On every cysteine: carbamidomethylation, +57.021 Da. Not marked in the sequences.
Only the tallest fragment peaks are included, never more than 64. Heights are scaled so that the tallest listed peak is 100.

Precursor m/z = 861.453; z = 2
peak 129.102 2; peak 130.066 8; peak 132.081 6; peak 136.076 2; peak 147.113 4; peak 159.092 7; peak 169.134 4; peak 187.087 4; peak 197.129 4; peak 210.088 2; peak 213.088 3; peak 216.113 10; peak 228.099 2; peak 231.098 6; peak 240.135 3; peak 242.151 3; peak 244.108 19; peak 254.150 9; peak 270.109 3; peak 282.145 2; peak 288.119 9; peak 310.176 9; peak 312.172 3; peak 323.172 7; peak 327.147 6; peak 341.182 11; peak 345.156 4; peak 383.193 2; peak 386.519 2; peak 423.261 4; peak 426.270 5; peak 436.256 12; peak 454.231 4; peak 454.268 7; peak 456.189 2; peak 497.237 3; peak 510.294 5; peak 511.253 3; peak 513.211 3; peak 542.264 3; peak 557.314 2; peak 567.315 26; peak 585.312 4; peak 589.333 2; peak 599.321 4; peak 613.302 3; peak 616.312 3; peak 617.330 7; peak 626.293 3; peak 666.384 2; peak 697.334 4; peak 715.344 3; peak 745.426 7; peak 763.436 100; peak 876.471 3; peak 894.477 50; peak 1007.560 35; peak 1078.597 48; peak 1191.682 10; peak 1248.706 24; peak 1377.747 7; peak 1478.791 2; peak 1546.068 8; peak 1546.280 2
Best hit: GWTEGLALMPVGSIYK
Match probability: 0.99
Elemental formula: C80H124N18O22S; Explained intensity: 83%; Bonds covered: 14 of 15; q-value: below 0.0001
Peak annotations:
peak 129.102 2 y1-H2O; peak 130.066 8 unknown; peak 132.081 6 unknown; peak 136.076 2 immonium Y; peak 147.113 4 y1; peak 159.092 7 immonium W; peak 169.134 4 int. PV-CO; peak 187.087 4 unknown; peak 197.129 4 int. PV; peak 210.088 2 unknown; peak 213.088 3 int. TE-H2O; peak 216.113 10 a2; peak 228.099 2 unknown; peak 231.098 6 int. TE; peak 240.135 3 unknown; peak 242.151 3 int. GLA; peak 244.108 19 b2; peak 254.150 9 int. PVG; peak 270.109 3 int. TEG-H2O; peak 282.145 2 unknown; peak 288.119 9 int. TEG; peak 310.176 9 y2; peak 312.172 3 unknown; peak 323.172 7 unknown; peak 327.147 6 b3-H2O; peak 341.182 11 int. PVGS; peak 345.156 4 b3; peak 383.193 2 unknown; peak 386.519 2 unknown; peak 423.261 4 y3; peak 426.270 5 unknown; peak 436.256 12 unknown; peak 454.231 4 unknown; peak 454.268 7 int. PVGSI; peak 456.189 2 b4-H2O; peak 497.237 3 unknown; peak 510.294 5 y4; peak 511.253 3 unknown; peak 513.211 3 b5-H2O; peak 542.264 3 unknown; peak 557.314 2 unknown; peak 567.315 26 y5; peak 585.312 4 unknown; peak 589.333 2 unknown; peak 599.321 4 unknown; peak 613.302 3 unknown; peak 616.312 3 unknown; peak 617.330 7 int. PVGSIY; peak 626.293 3 b6-H2O; peak 666.384 2 y6; peak 697.334 4 b7-H2O; peak 715.344 3 b7; peak 745.426 7 y7-H2O; peak 763.436 100 y7; peak 876.471 3 y8-H2O; peak 894.477 50 y8; peak 1007.560 35 y9; peak 1078.597 48 y10; peak 1191.682 10 y11; peak 1248.706 24 y12; peak 1377.747 7 y13; peak 1478.791 2 y14; peak 1546.068 8 unknown; peak 1546.280 2 unknown

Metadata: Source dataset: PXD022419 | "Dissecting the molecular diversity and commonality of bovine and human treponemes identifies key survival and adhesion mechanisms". Recorded for this sample: organism: Treponema phagedenis; material: cell pellet. Digestion enzyme: trypsin. Acquisition was done on Q Exactive.